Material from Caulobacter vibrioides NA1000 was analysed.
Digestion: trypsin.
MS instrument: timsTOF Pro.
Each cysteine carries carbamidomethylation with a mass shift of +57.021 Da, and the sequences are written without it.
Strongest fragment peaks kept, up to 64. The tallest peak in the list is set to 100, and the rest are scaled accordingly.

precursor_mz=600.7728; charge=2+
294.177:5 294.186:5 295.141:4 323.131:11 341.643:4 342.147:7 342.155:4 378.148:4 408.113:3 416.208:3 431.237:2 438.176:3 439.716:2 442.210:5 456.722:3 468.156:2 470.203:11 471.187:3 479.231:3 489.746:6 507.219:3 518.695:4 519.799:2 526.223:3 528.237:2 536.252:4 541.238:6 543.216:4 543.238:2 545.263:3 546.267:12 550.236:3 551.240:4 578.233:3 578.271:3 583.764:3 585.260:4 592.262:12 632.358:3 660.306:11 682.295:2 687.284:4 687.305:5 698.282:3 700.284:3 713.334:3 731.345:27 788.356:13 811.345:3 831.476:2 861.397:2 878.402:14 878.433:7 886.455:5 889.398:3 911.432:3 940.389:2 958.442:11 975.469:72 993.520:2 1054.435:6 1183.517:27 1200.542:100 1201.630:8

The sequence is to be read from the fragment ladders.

In neutral form, the 2+ precursor at m/z 600.7728 has a mass of 1199.531 Da.

The y-ion series, read from the C-terminus, with a start of 19.018 (water plus a proton):
y2 294.186: +275.168 = possibly F + K (order not shown)
y3 431.237: +137.051 = H
y4 546.267: +115.030 = D
y5 660.306: +114.039 = N
y6 731.345: +71.039 = A
y7 878.402: +147.057 = F
y8 975.469: +97.067 = P
Taking the last y ion from MH+ leaves 225.07 = unidentified residues

Starting from a proton (1.007), the b series reads from the N-terminus:
b(n) 323.131: +322.124 = unidentified residues
b(n) 470.203: +147.072 = F
b(n) 541.238: +71.035 = A
b(n) 1054.435: +513.197 = unidentified residues
Last b ion to MH+ minus water: 128.09 = K

Across the two ladders, b 1054.435 to the complement of y 294.186: 147.08 = F

Result: [225.07]PFANDHFK, incomplete where a mass is shown.

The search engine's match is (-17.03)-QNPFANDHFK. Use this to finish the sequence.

(-17.03)-QN weighs 225.075, for the gap of 225.07.
Peptide mass: 1199.536 Da (calculated).

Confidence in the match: 0.99
Peak labels:
| m/z | ion |
|---|---|
| 294.186 | y2 |
| 431.237 | y3 |
| 546.267 | y4 |
| 660.306 | y5 |
| 731.345 | y6 |
| 878.402 | y7 |
| 439.716 | y7++ |
| 975.469 | y8 |
| 545.263 | y9++ |
| 323.131 | b3 |
| 470.203 | b4 |
| 541.238 | b5 |
| 1054.435 | b9 |
| 713.334 | y6-H2O |
| 861.397 | y7-NH3 |
| 958.442 | y8-NH3 |
| 479.231 | y8-H2O++ |
| 536.252 | y9-H2O++ |
| 295.141 | a3 |
| 442.210 | a4 |
| 592.262 | precursor-NH3++ |
| 1200.542 | precursor |
| 682.295 | int(PFANDH) |